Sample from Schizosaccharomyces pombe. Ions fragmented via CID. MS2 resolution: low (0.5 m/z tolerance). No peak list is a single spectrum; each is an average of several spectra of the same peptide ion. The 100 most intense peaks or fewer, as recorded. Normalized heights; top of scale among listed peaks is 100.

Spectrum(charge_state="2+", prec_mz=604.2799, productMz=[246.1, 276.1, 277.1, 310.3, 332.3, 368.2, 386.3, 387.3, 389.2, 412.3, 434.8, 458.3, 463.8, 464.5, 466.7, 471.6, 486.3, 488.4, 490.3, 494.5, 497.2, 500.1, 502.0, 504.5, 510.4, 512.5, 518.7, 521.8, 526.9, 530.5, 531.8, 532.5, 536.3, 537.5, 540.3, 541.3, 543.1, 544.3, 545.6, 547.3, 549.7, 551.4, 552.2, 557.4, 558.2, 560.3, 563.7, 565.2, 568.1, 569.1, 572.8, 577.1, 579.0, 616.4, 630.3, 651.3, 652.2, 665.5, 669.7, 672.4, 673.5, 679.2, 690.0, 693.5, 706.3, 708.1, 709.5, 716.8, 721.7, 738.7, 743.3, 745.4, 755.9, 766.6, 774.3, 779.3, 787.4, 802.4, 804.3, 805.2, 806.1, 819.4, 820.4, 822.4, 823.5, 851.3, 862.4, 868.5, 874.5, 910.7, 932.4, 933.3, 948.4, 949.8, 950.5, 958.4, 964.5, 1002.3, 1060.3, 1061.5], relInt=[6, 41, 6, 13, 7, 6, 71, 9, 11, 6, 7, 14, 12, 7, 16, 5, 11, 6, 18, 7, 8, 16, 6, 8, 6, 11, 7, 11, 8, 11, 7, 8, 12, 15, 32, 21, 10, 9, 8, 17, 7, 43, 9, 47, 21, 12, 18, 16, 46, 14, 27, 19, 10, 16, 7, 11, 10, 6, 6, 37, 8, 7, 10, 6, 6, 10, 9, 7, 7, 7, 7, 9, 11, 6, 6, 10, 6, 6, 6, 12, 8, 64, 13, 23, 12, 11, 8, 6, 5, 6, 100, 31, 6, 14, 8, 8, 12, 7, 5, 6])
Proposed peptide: FQIM(ox)DGNPNR
Match probability: 99%
Elemental formula: C50H78N16O17S | Calculated mass: 1206.5452 Da | Cleavages seen: 5 of 9 | Protein: Vacuolar protein sorting-associated protein 26 (vps26, Q10243) | Location: 229-238 | Species: Schizosaccharomyces pombe
Ions assigned: 276.1 is b2 | 368.2 is y3-H2O | 386.3 is y3 | 387.3 is y3 M+1 | 389.2 is b3 | 536.3 is b4 | 557.4 is y5 | 651.3 is b5 | 672.4 is y6 | 673.5 is y6 M+1 | 802.4 is y7-NH3 | 804.3 is b7-H2O | 819.4 is y7 | 820.4 is y7 M+1 | 822.4 is b7 | 823.5 is b7 M+1 | 932.4 is y8 | 933.3 is y8 M+1